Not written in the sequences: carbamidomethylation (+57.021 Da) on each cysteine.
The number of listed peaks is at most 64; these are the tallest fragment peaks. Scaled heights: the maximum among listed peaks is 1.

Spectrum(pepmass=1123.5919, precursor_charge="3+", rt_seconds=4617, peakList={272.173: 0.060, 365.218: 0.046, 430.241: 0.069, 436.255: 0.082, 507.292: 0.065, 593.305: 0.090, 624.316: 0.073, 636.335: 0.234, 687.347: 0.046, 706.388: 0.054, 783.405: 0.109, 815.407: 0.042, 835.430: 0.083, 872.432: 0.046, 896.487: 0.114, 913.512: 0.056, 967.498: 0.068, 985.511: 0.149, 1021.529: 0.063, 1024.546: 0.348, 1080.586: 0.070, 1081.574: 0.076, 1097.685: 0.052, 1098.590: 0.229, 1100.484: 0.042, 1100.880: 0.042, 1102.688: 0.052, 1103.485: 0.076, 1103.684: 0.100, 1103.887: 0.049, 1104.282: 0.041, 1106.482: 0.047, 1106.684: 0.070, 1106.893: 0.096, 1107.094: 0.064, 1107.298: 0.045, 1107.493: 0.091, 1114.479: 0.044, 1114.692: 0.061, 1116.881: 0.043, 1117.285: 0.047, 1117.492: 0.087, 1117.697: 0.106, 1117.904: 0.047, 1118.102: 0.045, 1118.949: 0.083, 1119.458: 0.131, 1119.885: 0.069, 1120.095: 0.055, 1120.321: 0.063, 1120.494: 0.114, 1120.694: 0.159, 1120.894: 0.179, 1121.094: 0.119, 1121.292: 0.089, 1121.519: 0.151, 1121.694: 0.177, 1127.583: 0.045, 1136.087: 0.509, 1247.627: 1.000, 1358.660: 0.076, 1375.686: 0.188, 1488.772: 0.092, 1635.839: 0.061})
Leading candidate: SAITQWQGLIPPGLAAEFLQPESVEIYGTPR
Probability correct: 0.99
Molecular formula: C155H238N38O46
Calculated mass: 3367.7452 Da
Error: +2.6 ppm
Backbone bonds with an ion: 15 of 30
From protein: Glycine--tRNA ligase beta subunit (glyS, Q55690)
Neutral mass: 3367.754 Da
Order not shown by the fragments: S1-W6, P11-E17, P21-E22, S23-V24, G28-T29, P30-R31
Matched peaks: 272.173 is y2; 365.218 is int IPPG; 430.241 is y4; 436.255 is int PPGLA; 507.292 is int PPGLAA; 593.305 is y5; 624.316 is y11 2+; 687.347 is b6; 706.388 is y6; 815.407 is b7; 835.430 is y7; 872.432 is b8; 967.498 is b9-H2O; 985.511 is b9; 1021.529 is y9; 1080.586 is b10-H2O; 1081.574 is b10-NH3; 1098.590 is b10; 1117.904 is prec-NH3 3+; 1127.583 is y21-NH3 2+; 1136.087 is y21 2+; 1247.627 is y11; 1358.660 is y12-NH3; 1375.686 is y12; 1488.772 is y13; 1635.839 is y14

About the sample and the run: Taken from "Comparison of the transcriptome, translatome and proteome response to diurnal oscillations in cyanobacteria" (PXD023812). Organism of origin: Synechocystis sp. PCC 6803 substr. GT-I. The sample: strain: PCC 6803 substrain GT-I; material: cells; medium: BG-11; setting: turbidostat photobioreactor, artificial day-night light regime, 7% CO2. The proteins had been digested by trypsin. Peptides were fragmented with HCD and the spectra were recorded on Q Exactive HF.